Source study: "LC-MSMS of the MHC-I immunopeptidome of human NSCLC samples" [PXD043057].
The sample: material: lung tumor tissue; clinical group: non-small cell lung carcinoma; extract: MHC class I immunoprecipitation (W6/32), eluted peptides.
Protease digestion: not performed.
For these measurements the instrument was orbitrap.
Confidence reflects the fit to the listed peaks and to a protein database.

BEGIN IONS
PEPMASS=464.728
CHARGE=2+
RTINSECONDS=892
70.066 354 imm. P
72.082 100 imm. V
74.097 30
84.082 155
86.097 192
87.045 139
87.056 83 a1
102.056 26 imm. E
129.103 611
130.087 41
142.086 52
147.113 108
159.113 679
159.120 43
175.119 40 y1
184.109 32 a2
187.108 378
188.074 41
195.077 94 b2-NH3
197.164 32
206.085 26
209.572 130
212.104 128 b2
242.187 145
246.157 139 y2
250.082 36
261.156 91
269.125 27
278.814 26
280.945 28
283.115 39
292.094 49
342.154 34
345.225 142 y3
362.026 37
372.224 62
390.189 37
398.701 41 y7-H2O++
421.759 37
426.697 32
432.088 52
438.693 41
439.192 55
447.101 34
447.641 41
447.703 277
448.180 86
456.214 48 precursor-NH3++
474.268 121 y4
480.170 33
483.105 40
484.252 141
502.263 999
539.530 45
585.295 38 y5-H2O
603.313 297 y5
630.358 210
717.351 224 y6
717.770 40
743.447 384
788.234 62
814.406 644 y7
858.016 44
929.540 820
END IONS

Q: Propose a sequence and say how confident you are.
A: NPNEEVAR
Reliability: very high, 99%